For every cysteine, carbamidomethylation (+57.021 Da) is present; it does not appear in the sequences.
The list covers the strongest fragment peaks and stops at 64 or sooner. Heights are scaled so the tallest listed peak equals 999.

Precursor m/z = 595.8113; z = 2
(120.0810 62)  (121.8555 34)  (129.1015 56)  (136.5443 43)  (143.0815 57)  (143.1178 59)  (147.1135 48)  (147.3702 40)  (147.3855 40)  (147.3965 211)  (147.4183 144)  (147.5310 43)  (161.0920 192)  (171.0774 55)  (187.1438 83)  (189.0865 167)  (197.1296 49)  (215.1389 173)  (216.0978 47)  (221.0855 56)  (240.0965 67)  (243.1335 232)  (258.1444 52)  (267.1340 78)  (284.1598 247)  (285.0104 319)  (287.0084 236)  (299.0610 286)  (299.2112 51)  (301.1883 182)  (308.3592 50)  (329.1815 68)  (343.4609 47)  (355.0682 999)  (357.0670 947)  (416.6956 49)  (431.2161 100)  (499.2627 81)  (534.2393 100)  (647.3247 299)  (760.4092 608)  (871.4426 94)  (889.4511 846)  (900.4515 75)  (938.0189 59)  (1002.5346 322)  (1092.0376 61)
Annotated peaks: y1-H2O+ = 129.1015 | y1+ = 147.1135 | a2+ = 161.0920 | b2-H2O+ = 171.0774 | b2+ = 189.0865 | y2-H2O+ = 258.1444 | b3-H2O+ = 284.1598 | b4+ = 431.2161 | y4+ = 534.2393 | y5+ = 647.3247 | y6+ = 760.4092 | y7-H2O+ = 871.4426 | y7+ = 889.4511 | y8+ = 1002.5346
ID: STIELLEEEK
Match probability: 99%
Molecular formula: C51H87N11O21
Mass error: +0.2 ppm
Matched intensity: 39%
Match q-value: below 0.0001
Observed mass: 1189.608 Da
Order not fixed by the main ion series: S1-T2

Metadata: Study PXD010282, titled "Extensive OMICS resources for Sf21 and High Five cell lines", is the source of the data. Species in the dataset: Spodoptera frugiperda and Trichoplusia ni. Sample conditions: strain: High Five; material: cells; extract: tryptic peptides, high pH reversed-phase prefractionated; method: MaxQuant Andromeda peak list, HCD FTMS. Protein digestion was performed with trypsin. Charge deconvolution was applied to those fragments whose charge was readable.